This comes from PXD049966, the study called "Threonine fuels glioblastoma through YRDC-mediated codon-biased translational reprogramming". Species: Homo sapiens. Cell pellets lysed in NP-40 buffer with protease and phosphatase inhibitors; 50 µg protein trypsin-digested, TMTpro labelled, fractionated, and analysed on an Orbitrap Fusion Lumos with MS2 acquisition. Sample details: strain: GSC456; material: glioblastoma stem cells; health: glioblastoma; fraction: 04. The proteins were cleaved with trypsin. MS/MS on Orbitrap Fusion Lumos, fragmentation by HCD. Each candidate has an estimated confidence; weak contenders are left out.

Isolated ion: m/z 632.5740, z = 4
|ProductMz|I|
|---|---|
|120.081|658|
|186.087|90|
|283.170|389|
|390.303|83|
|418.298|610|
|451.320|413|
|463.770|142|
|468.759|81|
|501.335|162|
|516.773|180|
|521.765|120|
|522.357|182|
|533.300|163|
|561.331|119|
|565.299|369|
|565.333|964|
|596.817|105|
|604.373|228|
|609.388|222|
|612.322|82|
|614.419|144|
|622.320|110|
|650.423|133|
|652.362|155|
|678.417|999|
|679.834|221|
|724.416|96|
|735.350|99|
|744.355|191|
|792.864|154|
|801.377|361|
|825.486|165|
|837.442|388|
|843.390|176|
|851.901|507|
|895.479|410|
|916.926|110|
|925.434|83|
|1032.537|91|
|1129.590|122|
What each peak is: 451.320 -> y_1 +K[TMTpro], 522.357 -> y_2 +A, 609.388 -> y_3 +S, 724.416 -> y_4 +D, 895.479 -> y_6 +GN, 1032.537 -> y_7 +H, 516.773 -> y_7(2+), 1129.590 -> y_8 +P, 565.299 -> y_8(2+), 622.320 -> y_9(2+) +N, 679.834 -> y_10(2+) +D, 744.355 -> y_11(2+) +E, 801.377 -> y_12(2+) +N, 851.901 -> y_13(2+) +T, 925.434 -> y_14(2+) +F, 418.298 -> b_1 +[TMTpro]-I, 565.333 -> b_2 +M[Oxidation], 678.417 -> b_3 +L, 825.486 -> b_4 +F, 735.350 -> y_11-H2O(2+), 792.864 -> y_12-NH3(2+), 843.390 -> y_13-NH3(2+), 916.926 -> y_14-NH3(2+), 501.335 -> b_2-CH4SO, 614.419 -> b_3-CH4SO, 390.303 -> a_1, 650.423 -> a_3, 120.081 -> imm F
Match: [TMTpro]-IM[Oxidation]LFTNEDNPHGNDSAK[TMTpro]
Certainty: 99%
Mods: a TMTpro tag on the N-terminus, oxidation on M2 and a TMTpro tag on K17; Formula: C96[13C]14H173N25[15N]4O36S; Monoisotopic mass: 2526.2670 Da; Precursor mass error: -0.0 ppm; Backbone bonds with an ion: 15 of 16; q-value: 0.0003; Stretches of unproven order: G12-N13